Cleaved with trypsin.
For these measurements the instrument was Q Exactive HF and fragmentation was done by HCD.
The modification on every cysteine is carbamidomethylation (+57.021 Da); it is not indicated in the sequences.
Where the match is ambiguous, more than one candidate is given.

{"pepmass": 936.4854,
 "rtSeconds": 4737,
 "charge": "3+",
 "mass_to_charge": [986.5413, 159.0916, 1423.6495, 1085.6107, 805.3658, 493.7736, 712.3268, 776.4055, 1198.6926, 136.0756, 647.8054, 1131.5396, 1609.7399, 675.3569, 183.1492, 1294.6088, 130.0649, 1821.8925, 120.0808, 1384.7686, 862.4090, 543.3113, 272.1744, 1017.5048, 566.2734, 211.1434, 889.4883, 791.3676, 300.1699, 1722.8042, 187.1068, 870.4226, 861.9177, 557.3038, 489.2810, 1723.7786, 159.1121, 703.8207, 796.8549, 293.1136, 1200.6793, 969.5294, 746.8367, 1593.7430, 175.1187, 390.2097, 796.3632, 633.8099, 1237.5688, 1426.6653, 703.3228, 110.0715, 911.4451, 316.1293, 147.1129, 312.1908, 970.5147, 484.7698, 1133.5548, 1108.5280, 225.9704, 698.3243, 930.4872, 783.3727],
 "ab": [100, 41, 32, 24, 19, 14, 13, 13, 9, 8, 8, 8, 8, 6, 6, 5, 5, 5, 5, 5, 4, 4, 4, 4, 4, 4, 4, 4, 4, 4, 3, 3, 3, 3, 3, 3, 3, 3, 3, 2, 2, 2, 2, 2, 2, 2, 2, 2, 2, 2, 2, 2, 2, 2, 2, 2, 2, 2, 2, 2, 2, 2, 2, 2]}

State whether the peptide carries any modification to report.
No, nothing to report.

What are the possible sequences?
  SVVDRPSEFNYEWIVPITWVNTR 0.90

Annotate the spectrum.
120.0808 immonium F | 136.0756 immonium Y | 159.0916 immonium W | 159.1121 a2 | 175.1187 y1 | 183.1492 internal-PI-CO | 187.1068 b2 | 211.1434 internal-PI | 272.1744 internal-WI-CO | 293.1136 internal-YE | 300.1699 internal-WI | 312.1908 internal-PIT | 316.1293 internal-EW | 390.2097 y3 | 484.7698 y8-H2O²⁺ | 489.2810 y4 | 493.7736 y8²⁺ | 543.3113 y9²⁺ | 557.3038 b5 | 566.2734 b10²⁺ | 647.8054 b11²⁺ | 675.3569 y5 | 703.3228 b12-H2O²⁺ | 703.8207 b12-NH3²⁺ | 712.3268 b12²⁺ | 776.4055 y6 | 796.3632 b13-H2O²⁺ | 796.8549 b13-NH3²⁺ | 805.3658 b13²⁺ | 861.9177 b14²⁺ | 870.4226 b8 | 889.4883 y7 | 911.4451 b15²⁺ | 986.5413 y8 | 1017.5048 b9 | 1085.6107 y9 | 1131.5396 b10 | 1198.6926 y10 | 1294.6088 b11 | 1384.7686 y11 | 1423.6495 b12 | 1609.7399 b13 | 1722.8042 b14 | 1821.8925 b15